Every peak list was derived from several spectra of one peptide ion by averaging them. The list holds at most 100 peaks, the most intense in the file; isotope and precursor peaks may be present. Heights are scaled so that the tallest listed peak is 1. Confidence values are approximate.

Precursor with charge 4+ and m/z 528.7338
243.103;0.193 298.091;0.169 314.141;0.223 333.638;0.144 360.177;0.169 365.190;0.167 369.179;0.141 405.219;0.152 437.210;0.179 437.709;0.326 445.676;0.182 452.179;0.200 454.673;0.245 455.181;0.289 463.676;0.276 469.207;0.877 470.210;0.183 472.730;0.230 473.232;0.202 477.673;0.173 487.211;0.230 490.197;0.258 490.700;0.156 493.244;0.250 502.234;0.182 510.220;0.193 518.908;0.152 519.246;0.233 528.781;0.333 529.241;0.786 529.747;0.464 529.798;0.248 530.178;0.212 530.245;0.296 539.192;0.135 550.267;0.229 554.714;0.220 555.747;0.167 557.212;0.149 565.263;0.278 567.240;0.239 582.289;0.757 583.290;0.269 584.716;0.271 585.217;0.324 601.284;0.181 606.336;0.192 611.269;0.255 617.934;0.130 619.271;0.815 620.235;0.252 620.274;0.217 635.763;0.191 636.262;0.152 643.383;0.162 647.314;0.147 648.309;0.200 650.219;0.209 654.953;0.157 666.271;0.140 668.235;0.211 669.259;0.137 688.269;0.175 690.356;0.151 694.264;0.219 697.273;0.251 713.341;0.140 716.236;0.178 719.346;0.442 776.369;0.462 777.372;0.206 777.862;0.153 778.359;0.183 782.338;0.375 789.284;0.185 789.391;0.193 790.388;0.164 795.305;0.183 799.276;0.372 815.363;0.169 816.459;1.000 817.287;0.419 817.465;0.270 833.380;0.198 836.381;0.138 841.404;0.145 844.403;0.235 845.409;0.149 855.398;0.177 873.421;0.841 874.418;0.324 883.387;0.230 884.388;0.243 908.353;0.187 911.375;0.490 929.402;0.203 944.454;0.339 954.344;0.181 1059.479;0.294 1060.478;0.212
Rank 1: MEC[Carbamidomethyl]HTGTHVDAPGHINQAH - 99%
PTMs: carbamidomethylation on C3
Calculated monoisotopic mass: 2110.9061 Da
Explained intensity: 43%
Backbone bonds with an ion: 12 of 18
Order not shown by the fragments: M1-E2, C3-H4, T5-G6, N16-H19
Annotation: 469.207 [y4], 873.421 [y8], 582.289 [y5], 776.369 [y7], 719.346 [y6], 817.287 [b7], 799.276 [b7-H2O], 944.454 [y9], 874.418 [y8+i], 585.217 [b10²⁺+i], 1059.479 [y10], 565.263 [y5-NH3], 584.716 [b10²⁺], 583.290 [y5+i], 620.235 [b11²⁺], 697.273 [b13²⁺], 493.244 [int. HINQ], 519.246 [y15³⁺+i], 472.730 [y9²⁺], 314.141 [int. NQA], 1060.478 [y10+i], 777.372 [y7+i], 473.232 [y9²⁺+i], 648.309 [y12²⁺], 452.179 [y4-NH3], 789.284 [a7], 470.210 [y4+i], 778.359 [y15²⁺+i], 954.344 [b8], 437.210 [y8²⁺], 716.236 [b6], 688.269 [b13-H2O²⁺], 477.673 [b8²⁺], 360.177 [y6²⁺], 365.190 [int. HIN], 777.862 [y15²⁺], 518.908 [y15³⁺], 405.219 [int. PGHI], 647.314 [int. PGHINQ], 617.934 [y17³⁺]

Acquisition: Organism: Zea mays. How were the ions fragmented? By CID.